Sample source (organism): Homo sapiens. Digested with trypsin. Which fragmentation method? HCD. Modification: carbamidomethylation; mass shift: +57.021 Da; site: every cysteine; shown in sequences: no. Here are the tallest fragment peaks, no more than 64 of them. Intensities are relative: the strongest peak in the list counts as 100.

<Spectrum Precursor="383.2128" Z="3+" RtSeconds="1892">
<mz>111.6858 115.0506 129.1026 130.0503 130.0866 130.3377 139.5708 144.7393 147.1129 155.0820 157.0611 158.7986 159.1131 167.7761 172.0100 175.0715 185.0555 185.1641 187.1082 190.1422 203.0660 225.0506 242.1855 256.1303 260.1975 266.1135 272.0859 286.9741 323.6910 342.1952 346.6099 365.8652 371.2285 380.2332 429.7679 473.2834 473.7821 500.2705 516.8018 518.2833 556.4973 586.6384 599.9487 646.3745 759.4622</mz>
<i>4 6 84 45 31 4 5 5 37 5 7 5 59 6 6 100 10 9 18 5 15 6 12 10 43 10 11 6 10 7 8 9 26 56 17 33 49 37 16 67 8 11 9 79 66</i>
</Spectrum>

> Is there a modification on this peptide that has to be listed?
No, none.

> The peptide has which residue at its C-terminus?
Lysine [K].

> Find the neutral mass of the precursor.
Taking the proton mass 1.00728 off the m/z and then multiplying by 3 gives 1146.617 Da.

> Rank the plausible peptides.
DSSVIKEEIK (confidence 0.99)

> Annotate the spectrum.
  129.10 y1-H2O
  130.09 y1-NH3
  147.11 y1
  159.11 SV-CO internal
  175.07 a2
  185.06 b2-H2O
  187.11 SV internal
  203.07 b2
  242.19 y2-H2O
  260.20 y2
  272.09 b3-H2O
  323.69 y5^2
  371.23 y3-H2O
  380.23 y6^2
  429.77 y7^2
  473.28 y8^2
  500.27 y4-H2O
  516.80 y9^2
  518.28 y4
  646.37 y5
  759.46 y6